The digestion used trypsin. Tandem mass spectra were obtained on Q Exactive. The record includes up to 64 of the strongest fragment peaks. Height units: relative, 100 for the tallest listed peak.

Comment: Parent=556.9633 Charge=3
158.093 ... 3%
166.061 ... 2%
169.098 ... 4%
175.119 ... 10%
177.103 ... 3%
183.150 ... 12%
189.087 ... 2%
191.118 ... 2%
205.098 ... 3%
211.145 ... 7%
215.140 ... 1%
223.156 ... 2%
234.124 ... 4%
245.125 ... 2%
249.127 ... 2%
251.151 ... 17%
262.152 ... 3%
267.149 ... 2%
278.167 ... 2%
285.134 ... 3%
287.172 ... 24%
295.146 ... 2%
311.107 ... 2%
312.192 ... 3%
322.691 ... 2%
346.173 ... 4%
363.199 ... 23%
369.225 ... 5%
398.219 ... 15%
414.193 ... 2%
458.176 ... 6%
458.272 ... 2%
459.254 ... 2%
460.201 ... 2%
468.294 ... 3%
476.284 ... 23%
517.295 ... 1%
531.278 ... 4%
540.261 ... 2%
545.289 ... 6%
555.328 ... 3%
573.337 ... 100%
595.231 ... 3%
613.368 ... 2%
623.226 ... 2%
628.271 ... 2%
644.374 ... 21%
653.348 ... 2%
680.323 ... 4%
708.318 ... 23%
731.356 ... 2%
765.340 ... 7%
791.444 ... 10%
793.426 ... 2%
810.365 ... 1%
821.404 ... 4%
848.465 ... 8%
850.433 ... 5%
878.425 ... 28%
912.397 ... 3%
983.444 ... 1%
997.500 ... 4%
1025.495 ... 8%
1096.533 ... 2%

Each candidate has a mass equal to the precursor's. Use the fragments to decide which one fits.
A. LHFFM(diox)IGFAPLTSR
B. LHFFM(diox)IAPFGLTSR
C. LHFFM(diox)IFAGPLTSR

A = LHFFM(diox)IGFAPLTSR.

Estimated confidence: 0.90
Explained peaks:
y5: 573.34
b7: 878.43
y5++: 287.17
y4: 476.28
y3: 363.20
b5: 708.32
y6: 644.37
b2: 251.15
b3: 398.22
internal-PL-CO: 183.15
y1: 175.12
y7: 791.44
b8: 1025.50
y8: 848.47
internal-PL: 211.15
internal-FFM(diox): 458.18
b4: 545.29
a7: 850.43
y3-NH3: 346.17
b6: 821.40
a8: 997.50
internal-AP: 169.10
a5: 680.32
y2: 262.15
internal-PLT: 312.19
internal-GF-CO: 177.10
internal-HFFM(diox): 595.23
y1-NH3: 158.09
internal-HF: 285.13
y5-H2O: 555.33
internal-GF: 205.10
y2-NH3: 245.13
b9: 1096.53
internal-FF-CO: 267.15
y5-H2O++: 278.17
a2: 223.16
y6++: 322.69
y4-H2O: 458.27
internal-FF: 295.15
internal-FM(diox): 311.11
internal-TS: 189.09
y4-NH3: 459.25
internal-LT: 215.14
a4: 517.30